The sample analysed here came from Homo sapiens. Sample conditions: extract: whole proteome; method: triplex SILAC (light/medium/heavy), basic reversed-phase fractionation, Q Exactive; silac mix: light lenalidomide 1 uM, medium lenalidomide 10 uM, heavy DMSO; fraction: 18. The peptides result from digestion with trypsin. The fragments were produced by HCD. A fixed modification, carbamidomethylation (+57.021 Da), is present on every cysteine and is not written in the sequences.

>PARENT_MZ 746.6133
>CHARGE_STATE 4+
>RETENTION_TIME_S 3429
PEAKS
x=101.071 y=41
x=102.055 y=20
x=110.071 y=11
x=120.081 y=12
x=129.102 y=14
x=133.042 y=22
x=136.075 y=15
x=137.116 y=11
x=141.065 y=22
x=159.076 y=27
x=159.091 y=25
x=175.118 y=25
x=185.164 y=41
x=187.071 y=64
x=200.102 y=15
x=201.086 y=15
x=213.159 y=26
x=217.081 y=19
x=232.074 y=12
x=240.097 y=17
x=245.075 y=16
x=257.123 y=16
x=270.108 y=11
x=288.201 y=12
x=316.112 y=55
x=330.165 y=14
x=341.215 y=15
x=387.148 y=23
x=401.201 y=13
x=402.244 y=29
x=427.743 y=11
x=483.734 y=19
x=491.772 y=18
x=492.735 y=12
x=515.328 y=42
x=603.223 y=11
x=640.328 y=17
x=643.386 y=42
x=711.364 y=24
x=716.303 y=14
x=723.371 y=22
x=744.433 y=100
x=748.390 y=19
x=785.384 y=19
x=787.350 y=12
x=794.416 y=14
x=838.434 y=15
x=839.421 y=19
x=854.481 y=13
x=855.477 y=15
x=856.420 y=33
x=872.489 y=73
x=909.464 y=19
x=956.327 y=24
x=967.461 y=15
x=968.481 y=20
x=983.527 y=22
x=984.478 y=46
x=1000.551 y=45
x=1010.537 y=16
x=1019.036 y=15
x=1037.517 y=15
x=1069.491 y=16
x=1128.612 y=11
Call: ADEASELACPTPKEDGLAQQQTQLNLR (99%)
PTMs: only the fixed ones; Chemical formula: C123H203N37O47S; Monoisotopic mass: 2982.4353 Da; Precursor error: -3.7 ppm; Explained intensity: 62%; Backbone bonds with an ion: 16 of 26; Protein: Fatty acid synthase (FASN, P49327); Neutral mass: 2982.424 Da
Marked peaks: 175.12 (y1) | 288.20 (y2) | 402.24 (y3) | 515.33 (y4) | 643.39 (y5) | 744.43 (y6) | 872.49 (y7) | 1000.55 (y8) | 1128.61 (y9) | 1019.04 (y18^2) | 794.42 (y21^3) | 187.07 (b2) | 316.11 (b3) | 387.15 (b4) | 603.22 (b6) | 716.30 (b7) | 787.35 (b8) | 854.48 (y7-H2O) | 427.74 (y7-H2O^2) | 983.53 (y8-NH3) | 491.77 (y8-H2O^2) | 159.08 (a2) | 200.10 (int. AQ) | 201.09 (int. EA) | 217.08 (int. SE) | 232.07 (int. AC) | 245.08 (int. DE) | 257.12 (int. QQ) | 330.17 (int. SEL) | 341.22 (int. LNL) | 401.20 (int. ASEL) | 640.33 (int. PKEDGL) | 101.07 (imm. Q) | 102.06 (imm. E) | 133.04 (imm. C(cam))